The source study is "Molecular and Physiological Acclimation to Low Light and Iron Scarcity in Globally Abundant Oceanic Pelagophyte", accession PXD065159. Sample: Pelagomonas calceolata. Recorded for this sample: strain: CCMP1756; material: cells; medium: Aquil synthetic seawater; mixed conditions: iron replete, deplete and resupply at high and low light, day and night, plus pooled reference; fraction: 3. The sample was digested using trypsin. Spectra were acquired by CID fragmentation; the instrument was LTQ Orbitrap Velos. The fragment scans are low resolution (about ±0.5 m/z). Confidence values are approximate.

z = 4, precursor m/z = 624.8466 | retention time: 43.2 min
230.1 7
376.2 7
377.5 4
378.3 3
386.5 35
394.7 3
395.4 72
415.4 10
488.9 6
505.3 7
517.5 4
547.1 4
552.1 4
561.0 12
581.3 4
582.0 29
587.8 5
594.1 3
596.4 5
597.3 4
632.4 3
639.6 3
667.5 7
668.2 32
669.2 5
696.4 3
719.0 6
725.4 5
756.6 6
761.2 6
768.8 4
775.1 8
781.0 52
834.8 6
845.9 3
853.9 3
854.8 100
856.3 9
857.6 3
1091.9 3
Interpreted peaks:
- 376.2: y_1 +K[TMT6plex]
- 505.3: y_2 +E
- 395.4: y_4 2+ +QR
- 582.0: y_9 2+
- 639.6: y_10 2+ +D
- 761.2: y_13 2+ +GSV
- 415.4: b_3 2+ +[TMT6plex]-LK[TMT6plex]E
- 517.5: b_5 2+ +FG
- 561.0: b_6 2+ +S
- 668.2: b_8 2+ +VD
- 696.4: b_9 2+ +G
- 854.8: b_13 2+
Candidates: {"[TMT6plex]-LK[TMT6plex]EFGSVDGGSGDQREK[TMT6plex]": 0.99}
PTMs: a TMT 6/10/11-plex tag on the N-terminus, a TMT 6/10/11-plex tag on K2 and a TMT 6/10/11-plex tag on K17; Monoisotopic mass: 2495.3589 Da; Matched intensity: 58%; Protein match: Uncharacterized protein (PECAL_6P03260, A0A8J2SZN3)